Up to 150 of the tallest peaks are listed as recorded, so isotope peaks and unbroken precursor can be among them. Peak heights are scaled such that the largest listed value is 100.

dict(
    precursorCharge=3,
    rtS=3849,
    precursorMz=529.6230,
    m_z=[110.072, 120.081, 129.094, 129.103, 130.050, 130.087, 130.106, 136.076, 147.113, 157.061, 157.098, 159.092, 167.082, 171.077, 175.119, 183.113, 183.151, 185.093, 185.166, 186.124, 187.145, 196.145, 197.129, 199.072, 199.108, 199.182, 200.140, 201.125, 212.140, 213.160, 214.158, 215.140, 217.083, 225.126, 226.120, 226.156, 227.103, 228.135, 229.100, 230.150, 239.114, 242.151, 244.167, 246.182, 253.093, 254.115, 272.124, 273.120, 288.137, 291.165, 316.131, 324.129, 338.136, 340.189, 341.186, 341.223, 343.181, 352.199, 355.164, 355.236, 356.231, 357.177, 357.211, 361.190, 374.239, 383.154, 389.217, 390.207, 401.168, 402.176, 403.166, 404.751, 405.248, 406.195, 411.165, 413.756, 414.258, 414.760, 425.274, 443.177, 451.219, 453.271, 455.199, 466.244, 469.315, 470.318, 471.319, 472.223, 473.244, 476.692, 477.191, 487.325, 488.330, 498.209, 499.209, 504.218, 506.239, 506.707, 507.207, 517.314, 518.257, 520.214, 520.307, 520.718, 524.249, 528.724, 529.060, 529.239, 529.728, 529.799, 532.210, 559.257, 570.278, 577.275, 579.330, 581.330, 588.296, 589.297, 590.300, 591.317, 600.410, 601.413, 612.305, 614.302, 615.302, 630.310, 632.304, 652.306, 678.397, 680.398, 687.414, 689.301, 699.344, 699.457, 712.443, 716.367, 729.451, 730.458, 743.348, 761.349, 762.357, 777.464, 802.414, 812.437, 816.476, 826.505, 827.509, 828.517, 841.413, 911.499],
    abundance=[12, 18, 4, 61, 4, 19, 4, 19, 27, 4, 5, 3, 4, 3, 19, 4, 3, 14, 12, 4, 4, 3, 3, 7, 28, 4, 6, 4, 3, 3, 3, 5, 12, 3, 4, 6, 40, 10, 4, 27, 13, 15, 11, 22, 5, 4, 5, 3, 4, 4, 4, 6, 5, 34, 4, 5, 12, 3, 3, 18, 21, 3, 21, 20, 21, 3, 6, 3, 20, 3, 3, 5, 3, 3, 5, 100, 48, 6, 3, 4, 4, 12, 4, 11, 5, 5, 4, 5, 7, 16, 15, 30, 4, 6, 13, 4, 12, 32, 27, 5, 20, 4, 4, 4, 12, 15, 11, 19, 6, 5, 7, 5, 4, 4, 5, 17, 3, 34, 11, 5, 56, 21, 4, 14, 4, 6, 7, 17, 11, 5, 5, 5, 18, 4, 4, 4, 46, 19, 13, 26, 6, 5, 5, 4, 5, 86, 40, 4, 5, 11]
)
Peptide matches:
1. TKMPSSEPELIQVK, 0.99
Formula: C69H119N17O23S
Precursor error: +5.4 ppm
Bond coverage: 10 of 13
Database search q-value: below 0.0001
From protein: Neutral amino acid transporter B(0) (Slc1a5, P51912)
Observed mass: 1585.847 Da
Order not fixed by the main ion series: T1-K2, P4-S6
Fragment matches: 129.103 y_1-H2O, 130.087 y_1-NH3, 130.106 y_1-H2O isotope, 147.113 y_1, 157.098 int. PS-CO, 167.082 int. PS-H2O, 185.093 int. PS, 199.072 int. SE-H2O, 199.108 int. EP-CO, 200.140 int. QV-CO, 212.140 b_2-H2O, 217.083 int. SE, 227.103 int. EP, 228.135 int. QV, 229.100 int. MP, 230.150 b_2, 242.151 int. IQ, 244.167 y_4++, 246.182 y_2, 254.115 int. PSS-H2O, 272.124 int. PSS, 316.131 int. MPS, 340.189 int. PEL, 343.181 b_3-H2O, 355.236 int. LIQ, 356.231 y_3-H2O, 357.211 y_3-NH3, 361.190 b_3, 374.239 y_3, 401.168 int. PSSE, 403.166 int. MPSS, 404.751 y_7-H2O++, 405.248 y_7-H2O++ isotope, 413.756 y_7++, 414.258 y_7++ isotope, 414.760 y_7++ 2nd isotope, 443.177 int. SEPE, 453.271 int. PELI, 469.315 y_4-H2O, 487.325 y_4, 488.330 y_4 isotope, 581.330 int. PELIQ, 600.410 y_5, 601.413 y_5 isotope, 614.302 b_6-H2O, 615.302 b_6-H2O isotope, 632.304 b_6, 680.398 int. PELIQV, 729.451 y_6, 730.458 y_6 isotope, 743.348 b_7-H2O, 761.349 b_7, 762.357 b_7 isotope, 826.505 y_7, 827.509 y_7 isotope, 828.517 y_7 2nd isotope

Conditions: This sample is of Mus musculus origin. Sample conditions: strain: A20; tumor type: B cell lymphoma; extract: membrane-enriched fraction. Digestion of the proteins employed trypsin. Fragment spectra were generated by HCD and measured on Q Exactive.